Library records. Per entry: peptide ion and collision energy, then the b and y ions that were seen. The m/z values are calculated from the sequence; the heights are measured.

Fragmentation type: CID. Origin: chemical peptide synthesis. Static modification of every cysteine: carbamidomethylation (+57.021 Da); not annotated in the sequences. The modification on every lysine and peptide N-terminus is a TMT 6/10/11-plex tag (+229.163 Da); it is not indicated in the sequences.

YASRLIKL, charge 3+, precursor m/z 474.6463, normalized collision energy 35
354.206	25	b4^2
393.234	6	b1
410.748	28	b5^2
436.318	8	y5^2
464.271	25	b2
467.290	25	b6^2
489.360	100	y2
602.444	42	y3
645.919	19	b7^2
707.404	5	b4
715.528	9	y4
820.488	16	b5
933.572	6	b6

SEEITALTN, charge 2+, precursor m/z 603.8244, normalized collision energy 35
234.108	38	y2
347.193	15	y3
418.230	8	y4
519.277	15	y5
575.287	12	b3
688.371	19	b4
789.419	12	b5
860.456	38	b6
973.540	100	b7
1074.588	8	b8

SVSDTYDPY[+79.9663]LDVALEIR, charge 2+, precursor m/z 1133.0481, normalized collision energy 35
416.271	3	b2
417.246	2	y3
464.777	2	y8^2
503.303	2	b3
530.330	2	y4
586.292	2	y9^2
601.367	7	y5
618.330	20	b4
634.818	10	y10^2
692.331	2	y11^2
700.435	18	y6
719.377	6	b5
815.462	6	y7
824.387	4	y13^2
881.900	1	y14^2
882.441	9	b6
925.416	2	y15^2
928.546	2	y8
997.468	100	b7
1094.520	5	b8
1171.576	4	y9
1268.629	94	y10
1337.550	2	b9
1383.656	9	y11
1450.634	2	b10
1546.719	2	y12
1565.661	8	b11
1647.767	11	y13
1664.729	3	b12
1735.766	1	b13
1848.851	1	b14
1849.826	3	y15
1977.893	2	b15

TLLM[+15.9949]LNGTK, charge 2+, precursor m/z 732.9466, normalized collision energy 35
331.218	50	b1
376.276	50	y1
444.302	75	b2
534.345	50	y3
557.386	100	b3
648.388	75	y4
704.421	50	b4
761.472	75	y5
817.505	25	b5
908.507	50	y6
1021.591	25	y7